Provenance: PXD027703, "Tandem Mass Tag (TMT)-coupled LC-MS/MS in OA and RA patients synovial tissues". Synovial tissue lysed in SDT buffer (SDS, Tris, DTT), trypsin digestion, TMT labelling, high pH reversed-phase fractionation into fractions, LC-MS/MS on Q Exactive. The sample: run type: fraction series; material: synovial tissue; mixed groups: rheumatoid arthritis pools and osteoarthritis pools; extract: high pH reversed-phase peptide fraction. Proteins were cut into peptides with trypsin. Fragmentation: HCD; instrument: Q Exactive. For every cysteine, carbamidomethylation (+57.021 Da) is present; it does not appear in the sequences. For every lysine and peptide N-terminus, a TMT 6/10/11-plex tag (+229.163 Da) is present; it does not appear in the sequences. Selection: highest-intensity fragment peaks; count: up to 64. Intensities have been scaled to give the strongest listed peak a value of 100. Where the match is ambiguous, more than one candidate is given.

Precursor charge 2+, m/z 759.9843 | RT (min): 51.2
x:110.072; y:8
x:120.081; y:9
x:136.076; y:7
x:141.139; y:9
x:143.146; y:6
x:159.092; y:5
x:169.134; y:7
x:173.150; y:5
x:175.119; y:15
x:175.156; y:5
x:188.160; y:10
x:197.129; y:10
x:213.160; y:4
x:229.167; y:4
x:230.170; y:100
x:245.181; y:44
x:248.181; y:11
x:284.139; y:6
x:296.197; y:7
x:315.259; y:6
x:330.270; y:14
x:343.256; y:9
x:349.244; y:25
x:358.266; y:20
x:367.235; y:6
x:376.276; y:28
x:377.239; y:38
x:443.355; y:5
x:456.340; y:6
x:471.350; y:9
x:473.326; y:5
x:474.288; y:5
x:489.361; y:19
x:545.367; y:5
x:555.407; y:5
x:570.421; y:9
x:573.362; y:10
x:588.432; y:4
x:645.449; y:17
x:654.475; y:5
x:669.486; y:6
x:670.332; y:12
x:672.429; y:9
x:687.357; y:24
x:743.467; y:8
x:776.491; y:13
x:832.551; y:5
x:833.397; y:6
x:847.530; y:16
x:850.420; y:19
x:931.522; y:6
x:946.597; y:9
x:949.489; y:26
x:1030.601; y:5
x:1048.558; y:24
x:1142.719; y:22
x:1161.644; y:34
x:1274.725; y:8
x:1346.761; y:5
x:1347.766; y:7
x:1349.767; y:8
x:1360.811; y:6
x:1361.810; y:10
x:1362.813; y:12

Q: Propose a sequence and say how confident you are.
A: FPVVAMGVLK
Chance of being right: 0.90
Other contenders: -

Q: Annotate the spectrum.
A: 120.081 = imm F, 230.170 = intact tag, 296.197 = int(PVV), 349.244 = a1, 358.266 = y1-18, 367.235 = int(PVVA), 376.276 = y1, 377.239 = b1, 471.350 = y2-18, 474.288 = b2, 489.361 = y2, 545.367 = a3, 570.421 = y3-18, 573.362 = b3, 588.432 = y3, 645.449 = y4, 672.429 = b4, 743.467 = b5, 776.491 = y5, 847.530 = y6, 931.522 = b7, 946.597 = y7, 1030.601 = b8, 1142.719 = y9

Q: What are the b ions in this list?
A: b1, b2, b3, b4, b5, b7 and b8.

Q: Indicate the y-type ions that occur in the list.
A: y1, y2, y3, y4, y5, y6, y7 and y9.

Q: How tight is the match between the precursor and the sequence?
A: The m/z calculates to 759.9777, so the error is +8.6 ppm.